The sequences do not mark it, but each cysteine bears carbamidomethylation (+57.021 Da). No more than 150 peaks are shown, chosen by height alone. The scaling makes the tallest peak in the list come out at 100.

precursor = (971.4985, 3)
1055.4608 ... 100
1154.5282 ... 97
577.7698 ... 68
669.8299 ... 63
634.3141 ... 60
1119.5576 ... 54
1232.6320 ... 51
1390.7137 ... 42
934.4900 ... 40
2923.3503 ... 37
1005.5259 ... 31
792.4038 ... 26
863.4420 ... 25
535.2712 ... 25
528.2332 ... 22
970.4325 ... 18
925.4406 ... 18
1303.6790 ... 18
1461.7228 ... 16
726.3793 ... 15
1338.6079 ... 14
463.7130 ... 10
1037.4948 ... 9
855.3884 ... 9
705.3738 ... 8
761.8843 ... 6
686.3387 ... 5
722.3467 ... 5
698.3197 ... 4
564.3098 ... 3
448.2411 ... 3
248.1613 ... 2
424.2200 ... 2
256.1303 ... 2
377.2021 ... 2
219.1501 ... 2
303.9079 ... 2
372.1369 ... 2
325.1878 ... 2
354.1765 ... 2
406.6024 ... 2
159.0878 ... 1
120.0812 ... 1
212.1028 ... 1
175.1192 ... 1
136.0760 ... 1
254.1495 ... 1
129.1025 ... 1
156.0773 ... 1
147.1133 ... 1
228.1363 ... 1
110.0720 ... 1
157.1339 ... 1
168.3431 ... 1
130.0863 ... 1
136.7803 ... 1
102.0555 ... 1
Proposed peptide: SPAPASSADAAEVLALASALNAAASAVSAETK
Chance of being right: 0.98
Mods: none | Calculated mass: 2911.4775 Da | Precursor error: -1.3 ppm | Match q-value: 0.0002 | Protein: Ubiquitin-like 1-activating enzyme E1A (PPAR00522_LOCUS17357, A0A7S0VEH5) | Protein positions: 341-372
Fragment assignments: 102.06 imm. E, 129.10 y1-H2O, 130.09 y1-NH3, 147.11 y1, 228.14 a3, 248.16 y2, 256.13 b3, 377.20 y3, 424.22 b5, 448.24 y4, 535.27 y5, 705.37 y7, 792.40 y8, 855.39 b10, 863.44 y9, 934.49 y10, 1005.53 y11, 1055.46 b12, 1119.56 y12, 1154.53 b13, 1232.63 y13, 1303.68 y14, 1390.71 y15, 1461.72 y16

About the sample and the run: The sample was prepared from Polytomella sp. SAG 198.80. Recorded for this sample: strain: SAG 198.80; material: cells; medium: HAP medium with acetate (1 gC/L); time: exponential growth phase. Digested with trypsin. Mass spectrometer used: Q Exactive HF.